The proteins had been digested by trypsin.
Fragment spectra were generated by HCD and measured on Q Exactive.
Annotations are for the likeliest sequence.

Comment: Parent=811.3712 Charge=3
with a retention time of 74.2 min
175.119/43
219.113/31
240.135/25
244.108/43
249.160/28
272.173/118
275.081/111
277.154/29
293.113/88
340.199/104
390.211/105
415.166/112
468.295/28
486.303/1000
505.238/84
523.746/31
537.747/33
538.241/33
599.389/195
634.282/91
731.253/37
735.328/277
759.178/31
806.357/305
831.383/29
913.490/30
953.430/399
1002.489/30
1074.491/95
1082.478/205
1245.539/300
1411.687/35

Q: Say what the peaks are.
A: 953.430 y8 | 806.357 y7 | 1245.539 y10 | 735.328 y6 | 1082.478 y9 | 275.081 b2 | 390.211 y3 | 1074.491 b8 | 634.282 y5 | 293.113 int. YE | 505.238 y4 | 175.119 y1 | 244.108 int. GW | 537.747 b8 2+ | 219.113 int. FA | 831.383 b6 | 277.154 int. IY | 249.160 int. IY-CO

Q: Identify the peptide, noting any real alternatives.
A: {"NC(+57.02)NSK(+114.04)LGWIYEFATEDSQR": "confident, 99%"}

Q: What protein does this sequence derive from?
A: Protein yippee-like 5 (Ypel5, P62700), residues 75 to 93.

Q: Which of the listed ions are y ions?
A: y1, y3, y4, y5, y6, y7, y8, y9 and y10.

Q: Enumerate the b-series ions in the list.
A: b2, b6 and b8.